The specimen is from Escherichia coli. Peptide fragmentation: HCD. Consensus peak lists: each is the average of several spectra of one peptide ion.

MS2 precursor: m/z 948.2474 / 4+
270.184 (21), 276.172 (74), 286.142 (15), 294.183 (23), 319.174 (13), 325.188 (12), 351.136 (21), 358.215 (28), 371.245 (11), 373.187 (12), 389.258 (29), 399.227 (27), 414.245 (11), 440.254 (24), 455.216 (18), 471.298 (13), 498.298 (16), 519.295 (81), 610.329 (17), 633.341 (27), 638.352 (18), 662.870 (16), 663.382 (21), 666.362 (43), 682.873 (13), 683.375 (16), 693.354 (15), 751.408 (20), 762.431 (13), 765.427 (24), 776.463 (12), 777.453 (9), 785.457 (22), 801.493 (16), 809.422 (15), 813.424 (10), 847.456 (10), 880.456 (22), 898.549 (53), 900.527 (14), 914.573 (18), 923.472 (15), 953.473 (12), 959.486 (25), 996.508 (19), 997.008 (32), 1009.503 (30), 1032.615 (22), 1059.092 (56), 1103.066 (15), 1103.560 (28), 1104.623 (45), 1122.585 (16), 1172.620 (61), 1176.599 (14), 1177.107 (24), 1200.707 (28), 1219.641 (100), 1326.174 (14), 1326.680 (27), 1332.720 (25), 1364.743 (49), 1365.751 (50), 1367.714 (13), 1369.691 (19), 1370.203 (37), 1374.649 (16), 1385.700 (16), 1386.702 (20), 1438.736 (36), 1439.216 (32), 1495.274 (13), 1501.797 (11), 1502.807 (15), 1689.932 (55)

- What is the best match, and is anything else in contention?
  FKLDALLIHSGELFN(+0.98)VFLDDHPYPFKVNPQFK
Confidence: very high

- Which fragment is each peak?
  * 294.183 = y2+
* 519.295 = y4+
* 633.341 = y5+
* 1104.623 = y9+
* 1364.743 = y11+
* 682.873 = y11++
* 1501.797 = y12+
* 751.408 = y12++
* 996.508 = y16++
* 1103.560 = y18++
* 1177.107 = y19++
* 1326.680 = y22++
* 1370.203 = y23++
* 1438.736 = y24++
* 959.486 = y24+++
* 1495.274 = y25++
* 276.172 = b2+
* 389.258 = b3+
* 801.493 = b7+
* 914.573 = b8+
* 399.227 = b11+++
* 662.870 = b12++
* 809.422 = b21+++
* 371.245 = b3-H2O+
* 373.187 = internal-PQF
* 663.382 = b12++ M+1
* 683.375 = y11++ M+1
* 997.008 = y16++ M+1
* 1365.751 = y11+ M+1
* 1439.216 = y24++ M+1
* 1502.807 = y12+ M+1

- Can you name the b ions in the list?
  b2, b3, b7, b8, b11, b12 and b21.

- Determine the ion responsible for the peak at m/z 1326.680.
  m/z 1326.680, ion y22++, the last 22 residues (GELFNVFLDDHPYPFKVNPQFK), charge 2+.